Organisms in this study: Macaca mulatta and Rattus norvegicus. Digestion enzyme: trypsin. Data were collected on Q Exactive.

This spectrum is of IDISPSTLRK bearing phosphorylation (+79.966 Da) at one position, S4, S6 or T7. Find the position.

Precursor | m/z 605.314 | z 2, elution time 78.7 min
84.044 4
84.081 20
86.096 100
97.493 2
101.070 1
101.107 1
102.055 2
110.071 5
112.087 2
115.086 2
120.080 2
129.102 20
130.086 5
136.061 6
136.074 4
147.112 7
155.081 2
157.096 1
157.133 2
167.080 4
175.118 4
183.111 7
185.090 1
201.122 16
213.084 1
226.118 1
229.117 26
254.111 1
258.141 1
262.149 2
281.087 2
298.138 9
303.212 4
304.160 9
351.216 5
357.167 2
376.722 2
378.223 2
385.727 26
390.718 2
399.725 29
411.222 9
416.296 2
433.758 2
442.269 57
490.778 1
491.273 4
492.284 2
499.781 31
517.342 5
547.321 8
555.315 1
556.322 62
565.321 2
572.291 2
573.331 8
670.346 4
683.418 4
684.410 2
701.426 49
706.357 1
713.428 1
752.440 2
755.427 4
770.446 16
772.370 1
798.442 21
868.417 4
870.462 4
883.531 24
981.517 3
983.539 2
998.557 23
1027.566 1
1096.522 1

Putting the modification on S4 matches y6++ at 351.216 and y6 at 701.426; putting it on S6 does not. When tested against y6++ at 351.216, y4 at 517.342 and y6 at 701.426, the placement at S4 holds and the placement at T7 does not. The modification lies on S4, hence IDIS(ph)PSTLRK.

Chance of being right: 99%
Peak annotations: 84.081 = immonium K-NH3 | 86.096 = immonium L/I | 101.107 = immonium K | 112.087 = immonium R-NH3 | 129.102 = y1-H2O | 130.086 = y1-NH3 | 147.112 = y1 | 157.096 = internal-PS-CO | 167.080 = internal-PS-H2O | 185.090 = internal-PS | 201.122 = a2 | 229.117 = b2 | 281.087 = internal-IS(ph) | 303.212 = y2 | 351.216 = y6++ | 385.727 = y7-H3PO4++ | 411.222 = b4-H3PO4 | 416.296 = y3 | 442.269 = y8-H3PO4++ | 499.781 = y9-H3PO4++ | 517.342 = y4 | 556.322 = p-H3PO4++ | 683.418 = y6-H2O | 701.426 = y6 | 770.446 = y7-H3PO4 | 868.417 = y7 | 883.531 = y8-H3PO4 | 998.557 = y9-H3PO4 | 1096.522 = y9